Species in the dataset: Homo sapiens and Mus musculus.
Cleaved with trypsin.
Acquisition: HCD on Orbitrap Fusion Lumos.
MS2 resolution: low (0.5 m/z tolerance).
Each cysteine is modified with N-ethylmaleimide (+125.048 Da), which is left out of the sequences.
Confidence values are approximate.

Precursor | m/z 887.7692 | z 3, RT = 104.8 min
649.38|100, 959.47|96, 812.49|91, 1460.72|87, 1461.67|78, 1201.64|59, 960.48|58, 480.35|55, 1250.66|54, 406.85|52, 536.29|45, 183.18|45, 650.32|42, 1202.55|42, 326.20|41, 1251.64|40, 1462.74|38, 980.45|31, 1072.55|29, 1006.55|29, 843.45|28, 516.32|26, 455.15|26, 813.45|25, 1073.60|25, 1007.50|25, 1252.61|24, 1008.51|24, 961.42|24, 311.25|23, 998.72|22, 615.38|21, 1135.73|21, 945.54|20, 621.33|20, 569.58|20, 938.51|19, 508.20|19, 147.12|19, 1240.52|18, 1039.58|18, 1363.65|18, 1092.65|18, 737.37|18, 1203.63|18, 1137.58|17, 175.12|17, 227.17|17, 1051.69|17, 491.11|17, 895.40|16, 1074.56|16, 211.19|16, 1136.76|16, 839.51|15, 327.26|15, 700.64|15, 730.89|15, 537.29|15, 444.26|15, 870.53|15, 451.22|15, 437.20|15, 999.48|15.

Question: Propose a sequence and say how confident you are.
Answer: HGLEVIYM(+15.99)IEPIDEYCVQQLK
Chance of being right: 99%

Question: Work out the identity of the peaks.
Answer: 147.12 [y1] | 406.85 [b7^2] | 437.20 [b4] | 480.35 [b8^2] | 516.32 [y4] | 536.29 [b5] | 537.29 [b5+i] | 615.38 [y5] | 649.38 [b6] | 650.32 [b6+i] | 730.89 [y11^2] | 812.49 [b7] | 813.45 [b7+i] | 843.45 [y6] | 959.47 [b8] | 960.48 [b8+i] | 1006.55 [y7] | 1072.55 [b9] | 1137.58 [b18^2] | 1201.64 [b10 or b19^2] | 1250.66 [y9] | 1251.64 [y9+i] | 1363.65 [y10] | 1460.72 [y11] | 1461.67 [y11+i]

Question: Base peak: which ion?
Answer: The peak at m/z 649.38 belongs to b6, i.e. the first 6 residues (HGLEVI), charge 1+.

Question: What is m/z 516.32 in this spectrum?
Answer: The peak at m/z 516.32 comes from y4, that is, the last 4 residues (QQLK), charge 1+.

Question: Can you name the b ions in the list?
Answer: b4, b5, b6, b7, b8, b9 and b18.

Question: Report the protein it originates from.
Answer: Heat shock protein HSP 90-alpha (HSP90AA1, P07900, Homo sapiens), residues 514 to 534; the same sequence is also encoded elsewhere (other genes: 1).